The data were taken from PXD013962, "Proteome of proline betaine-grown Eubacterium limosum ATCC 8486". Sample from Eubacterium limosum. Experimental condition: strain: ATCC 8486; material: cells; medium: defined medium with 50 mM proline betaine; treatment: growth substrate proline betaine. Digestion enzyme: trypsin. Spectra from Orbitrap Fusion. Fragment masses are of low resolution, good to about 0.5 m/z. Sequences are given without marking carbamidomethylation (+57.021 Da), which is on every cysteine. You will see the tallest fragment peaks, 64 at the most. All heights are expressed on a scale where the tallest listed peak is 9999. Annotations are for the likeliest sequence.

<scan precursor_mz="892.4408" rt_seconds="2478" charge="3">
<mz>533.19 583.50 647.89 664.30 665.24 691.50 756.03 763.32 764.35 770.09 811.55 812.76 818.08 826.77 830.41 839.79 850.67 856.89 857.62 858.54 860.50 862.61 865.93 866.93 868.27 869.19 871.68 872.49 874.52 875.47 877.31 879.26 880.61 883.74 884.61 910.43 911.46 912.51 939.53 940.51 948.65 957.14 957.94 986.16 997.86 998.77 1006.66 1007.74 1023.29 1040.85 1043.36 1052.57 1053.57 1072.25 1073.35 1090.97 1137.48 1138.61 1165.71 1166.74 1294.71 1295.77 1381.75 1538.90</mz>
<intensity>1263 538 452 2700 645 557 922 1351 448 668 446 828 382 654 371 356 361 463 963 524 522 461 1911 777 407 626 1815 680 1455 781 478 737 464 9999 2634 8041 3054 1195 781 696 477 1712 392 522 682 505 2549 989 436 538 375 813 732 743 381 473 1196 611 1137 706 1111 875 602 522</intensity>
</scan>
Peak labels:
533.19: y4
664.30: y5 +M
763.32: y6 +V
910.43: y7 +F
1137.48: y9 +NI
691.50: y11^2+ +N[Deamidated]E
756.03: y12^2+ +E
812.76: y13^2+ +L
811.55: b8
939.53: b9 +Q
1052.57: b10 +I
1165.71: b11 +L
583.50: b11^2+
1294.71: b12 +E
647.89: b12^2+
1538.90: b14 +N[Deamidated]E
770.09: b14^2+
883.74: b16^2+ +NI
957.14: b17^2+ +F
874.52: b16-H2O^2+
1006.66: y16^2+ or b18^2+
665.24: y5 isotope
764.35: y6 isotope
911.46: y7 isotope
1138.61: y9 isotope
1166.74: b11 isotope
1295.77: b12 isotope
Candidate: IPGDLPAFQILEN[Deamidated]ENIFVMDQDR, probable; else IPGDLPAFQILENEN[Deamidated]IFVMDQDR, unlikely
Positional isomers that this scan does not fully resolve.
Theoretical neutral mass: 2674.2949 Da | Intensity explained: 63% | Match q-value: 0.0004